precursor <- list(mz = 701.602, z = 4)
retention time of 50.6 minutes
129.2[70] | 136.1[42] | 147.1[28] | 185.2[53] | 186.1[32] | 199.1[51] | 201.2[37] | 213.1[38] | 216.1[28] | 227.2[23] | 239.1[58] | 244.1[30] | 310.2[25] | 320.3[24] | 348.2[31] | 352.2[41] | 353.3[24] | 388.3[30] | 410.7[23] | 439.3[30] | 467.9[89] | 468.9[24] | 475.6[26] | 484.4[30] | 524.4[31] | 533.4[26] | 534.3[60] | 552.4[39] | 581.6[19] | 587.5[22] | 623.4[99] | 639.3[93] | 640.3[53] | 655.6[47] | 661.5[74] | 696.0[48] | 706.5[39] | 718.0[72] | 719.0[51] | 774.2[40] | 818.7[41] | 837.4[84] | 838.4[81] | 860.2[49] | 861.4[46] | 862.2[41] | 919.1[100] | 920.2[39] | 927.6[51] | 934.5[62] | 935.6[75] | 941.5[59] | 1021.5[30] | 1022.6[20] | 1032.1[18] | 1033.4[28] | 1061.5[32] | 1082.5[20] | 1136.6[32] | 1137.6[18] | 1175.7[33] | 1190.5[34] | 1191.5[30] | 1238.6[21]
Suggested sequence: THLSLATNEDSSLLGKDSPPTPTMYK
Posterior probability: 99%
PTMs: none | Chemical formula: C121H195N31O43S | Monoisotopic mass: 2802.3746 Da | Share of listed intensity explained: 46% | Bond coverage: 16 of 25 | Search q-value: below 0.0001 | Protein match: Palmitoyltransferase ZDHHC5 (Zdhhc5, Q8VDZ4) | Position in protein: 328-353 | Organism: Mus musculus | Observed mass: 2802.379 Da | Stretches of unproven order: T1-H2, T7-E9, S11-L13, G15-K16, P20-T21, P22-M24
Peaks accounted for:
129.2[70] "none" | 136.1[42] "imm(Y)" | 147.1[28] "y1" | 185.2[53] "none" | 186.1[32] "none" | 199.1[51] "none" | 201.2[37] "none" | 213.1[38] "none" | 216.1[28] "none" | 227.2[23] "none" | 239.1[58] "b2" | 244.1[30] "none" | 310.2[25] "y2" | 320.3[24] "y5 2+" | 348.2[31] "none" | 352.2[41] "b3" | 353.3[24] "none" | 388.3[30] "none" | 410.7[23] "none" | 439.3[30] "b4" | 467.9[89] "y8 2+" | 468.9[24] "none" | 475.6[26] "none" | 484.4[30] "b9 2+" | 524.4[31] "none" | 533.4[26] "none" | 534.3[60] "b5-H2O" | 552.4[39] "b5" | 581.6[19] "none" | 587.5[22] "none" | 623.4[99] "b6" | 639.3[93] "y5" | 640.3[53] "none" | 655.6[47] "none" | 661.5[74] "y12 2+" | 696.0[48] "none" | 706.5[39] "none" | 718.0[72] "y13 2+" | 719.0[51] "none" | 774.2[40] "none" | 818.7[41] "none" | 837.4[84] "y7" | 838.4[81] "none" | 860.2[49] "none" | 861.4[46] "none" | 862.2[41] "none" | 919.1[100] "y17 2+" | 920.2[39] "none" | 927.6[51] "none" | 934.5[62] "y8" | 935.6[75] "b18 2+" | 941.5[59] "none" | 1021.5[30] "y9" | 1022.6[20] "y9 M+1" | 1032.1[18] "none" | 1033.4[28] "none" | 1061.5[32] "none" | 1082.5[20] "b10" | 1136.6[32] "y10" | 1137.6[18] "y10 M+1" | 1175.7[33] "none" | 1190.5[34] "none" | 1191.5[30] "none" | 1238.6[21] "b12-H2O or b24-H2O 2+"

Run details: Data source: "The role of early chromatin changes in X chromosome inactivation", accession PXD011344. The specimen is from Mus musculus. Cleaved with trypsin. How were the spectra acquired? On Orbitrap Fusion, using HCD. Fragments were measured at unit resolution, so match them within 0.5 m/z.